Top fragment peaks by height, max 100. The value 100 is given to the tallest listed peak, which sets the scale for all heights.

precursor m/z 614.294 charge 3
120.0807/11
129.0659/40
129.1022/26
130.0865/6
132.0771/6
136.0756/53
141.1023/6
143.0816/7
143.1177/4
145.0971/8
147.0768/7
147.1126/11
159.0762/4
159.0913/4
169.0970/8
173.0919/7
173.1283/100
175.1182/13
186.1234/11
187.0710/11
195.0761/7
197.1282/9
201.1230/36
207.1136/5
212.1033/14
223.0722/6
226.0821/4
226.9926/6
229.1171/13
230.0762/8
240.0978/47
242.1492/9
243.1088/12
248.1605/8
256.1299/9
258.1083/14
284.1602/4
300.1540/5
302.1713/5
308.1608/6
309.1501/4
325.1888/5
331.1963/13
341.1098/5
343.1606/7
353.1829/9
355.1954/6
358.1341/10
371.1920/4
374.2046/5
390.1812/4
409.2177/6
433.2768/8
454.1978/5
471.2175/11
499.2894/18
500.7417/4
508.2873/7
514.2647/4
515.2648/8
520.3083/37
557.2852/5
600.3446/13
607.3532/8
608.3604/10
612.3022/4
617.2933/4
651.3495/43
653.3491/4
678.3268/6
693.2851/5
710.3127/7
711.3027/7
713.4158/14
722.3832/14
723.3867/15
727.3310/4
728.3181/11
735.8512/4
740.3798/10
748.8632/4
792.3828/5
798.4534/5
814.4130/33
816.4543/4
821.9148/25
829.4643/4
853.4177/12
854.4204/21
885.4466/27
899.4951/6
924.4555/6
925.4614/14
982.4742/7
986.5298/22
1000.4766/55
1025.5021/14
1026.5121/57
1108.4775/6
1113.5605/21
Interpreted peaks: {"147.11": "y1", "248.16": "y2", "433.28": "y3", "520.31": "y4", "651.35": "y5", "814.41": "y6", "885.45": "y7", "1000.48": "y8", "500.74": "y8^2", "1113.56": "y9", "557.29": "y9^2", "735.85": "y12^2", "792.38": "y13^2", "258.11": "b2", "371.19": "b3", "728.32": "b6", "129.10": "y1-18", "130.09": "y1-17", "982.47": "y8-18", "612.30": "y10-18^2", "727.33": "y12-17^2", "240.10": "b2-18", "353.18": "b3-18", "710.31": "b6-18", "300.15": "internal LDA", "343.16": "internal LDN", "358.13": "internal DNQ", "374.20": "internal SK(+57.02)T", "471.22": "internal QLDN", "136.08": "Y immonium"}
Peptide call: EQLDNQLDAYMSK(+57.02)TK (90%)
Modified residues: carbamidomethylation on K13; Formula: C77H125N21O29S; Share of listed intensity explained: 38%; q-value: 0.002; Source protein: Chromatin target of PRMT1 protein (CHTOP, Q9Y3Y2); Position in protein: 214-228; Precursor neutral mass: 1839.860 Da; Order not shown by the fragments: E1-Q2, D4-Q6

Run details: The origin of the sample is Homo sapiens. Proteolysis was carried out with trypsin. Tandem mass spectra were obtained on Orbitrap Exploris 480 by means of HCD fragmentation.